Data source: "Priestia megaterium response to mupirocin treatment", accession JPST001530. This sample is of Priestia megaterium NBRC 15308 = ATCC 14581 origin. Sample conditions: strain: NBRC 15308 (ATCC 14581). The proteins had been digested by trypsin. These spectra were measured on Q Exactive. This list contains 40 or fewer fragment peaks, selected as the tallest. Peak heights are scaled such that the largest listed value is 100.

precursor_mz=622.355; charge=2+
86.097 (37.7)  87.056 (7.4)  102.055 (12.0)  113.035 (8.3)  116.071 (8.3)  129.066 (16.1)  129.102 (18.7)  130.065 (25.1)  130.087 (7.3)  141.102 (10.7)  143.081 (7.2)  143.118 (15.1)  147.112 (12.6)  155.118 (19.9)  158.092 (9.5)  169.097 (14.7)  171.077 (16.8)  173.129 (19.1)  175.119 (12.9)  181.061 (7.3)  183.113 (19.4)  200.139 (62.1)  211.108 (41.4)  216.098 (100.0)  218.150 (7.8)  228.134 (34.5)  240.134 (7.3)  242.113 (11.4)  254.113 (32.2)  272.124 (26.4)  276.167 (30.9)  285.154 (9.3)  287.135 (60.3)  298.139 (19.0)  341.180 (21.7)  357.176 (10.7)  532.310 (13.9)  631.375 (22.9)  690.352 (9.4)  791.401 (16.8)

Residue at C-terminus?
Lysine, symbol K.

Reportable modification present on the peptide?
None to report.

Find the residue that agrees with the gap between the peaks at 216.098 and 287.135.
Gap: 71.037 | Match: alanine (A) | Residue mass: 71.037

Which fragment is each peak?
86.097 Imm-L/I, 87.056 Imm-N, 129.102 y1-18, 130.087 y1-17, 147.112 y1, 200.139 y2-18, 216.098 b2, 218.150 y2, 285.154 internal NAV, 287.135 b3, 532.310 y6, 631.375 y7

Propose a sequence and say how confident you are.
TNAVNIVGGSIAK - confident

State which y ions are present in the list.
y1, y2, y6 and y7.

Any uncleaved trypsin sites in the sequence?
None were missed.

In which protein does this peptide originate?
Carbon-nitrogen hydrolase family protein (BG04_3547, A0A0B6AAR1), residues 75 to 87.

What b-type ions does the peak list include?
b2 and b3.